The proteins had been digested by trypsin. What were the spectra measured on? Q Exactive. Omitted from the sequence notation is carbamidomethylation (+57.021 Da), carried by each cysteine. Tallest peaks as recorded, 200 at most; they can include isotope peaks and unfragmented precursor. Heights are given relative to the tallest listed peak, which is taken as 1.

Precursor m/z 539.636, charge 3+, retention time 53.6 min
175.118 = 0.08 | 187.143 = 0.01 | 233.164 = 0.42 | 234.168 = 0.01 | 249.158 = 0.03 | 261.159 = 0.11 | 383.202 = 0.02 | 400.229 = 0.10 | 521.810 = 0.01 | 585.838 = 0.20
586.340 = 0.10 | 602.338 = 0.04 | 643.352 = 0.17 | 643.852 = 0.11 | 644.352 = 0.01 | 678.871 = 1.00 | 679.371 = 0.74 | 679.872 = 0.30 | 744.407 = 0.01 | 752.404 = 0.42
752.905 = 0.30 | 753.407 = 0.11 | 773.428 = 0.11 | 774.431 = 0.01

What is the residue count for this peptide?
14 amino acid residues.

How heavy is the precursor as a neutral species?
From (m/z − 1.00728) × 3 we get 1615.886 Da.

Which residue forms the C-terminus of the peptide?
It is arginine (R).

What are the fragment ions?
y1+ (175.12), y4+ (400.23), y7+ (773.43), y9++ (521.81), y10++ (585.84), y11++ (643.35), y12++ (678.87), y13++ (752.40), b2+ (261.16), y4-NH3+ (383.20), a2+ (233.16), a2+ isotope (234.17), y10++ isotope (586.34), y11++ isotope (643.85), y11++ 2nd isotope (644.35), y12++ isotope (679.37), y12++ 2nd isotope (679.87), y13++ isotope (752.91), y13++ 2nd isotope (753.41), y7+ isotope (774.43)

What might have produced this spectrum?
LFADQIRPYIPAGR
P(correct): 0.99
Alternative assignments: none found

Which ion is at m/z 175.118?
The ion y1+ gives the peak at m/z 175.118; it corresponds to the last residue (R), charge 1+.

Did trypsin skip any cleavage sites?
None were missed.